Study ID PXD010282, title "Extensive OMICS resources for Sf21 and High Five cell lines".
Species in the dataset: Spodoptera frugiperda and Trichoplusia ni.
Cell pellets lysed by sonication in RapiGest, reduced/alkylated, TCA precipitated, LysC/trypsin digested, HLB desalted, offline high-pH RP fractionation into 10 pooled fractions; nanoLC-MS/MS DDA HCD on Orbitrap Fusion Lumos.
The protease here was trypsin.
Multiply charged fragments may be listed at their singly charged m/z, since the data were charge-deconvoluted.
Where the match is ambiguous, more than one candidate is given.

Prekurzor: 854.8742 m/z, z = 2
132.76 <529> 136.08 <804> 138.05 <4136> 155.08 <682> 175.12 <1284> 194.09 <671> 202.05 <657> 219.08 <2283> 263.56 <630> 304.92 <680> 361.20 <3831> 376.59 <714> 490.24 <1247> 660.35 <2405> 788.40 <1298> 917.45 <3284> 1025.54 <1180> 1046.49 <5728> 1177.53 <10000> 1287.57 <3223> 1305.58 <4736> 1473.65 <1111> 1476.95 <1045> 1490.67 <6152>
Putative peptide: AM[Oxidation]GQQMEEQGIEWR
Conf.: almost certain
Elemental formula: C70H109N21O25S2; Precursor error: -0.4 ppm; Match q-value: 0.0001; Measured neutral mass: 1707.734 Da; Residues whose order the peaks leave open: A1-M2, G3-Q4, G10-I11
Peak labels:
1177.53 y9
1490.67 y12
1046.49 y8
1305.58 y10
361.20 y2
917.45 y7
1287.57 y10-H2O
660.35 y5
219.08 b2
788.40 y6
175.12 y1
490.24 y3
1473.65 y12-NH3
155.08 b2-CH4SO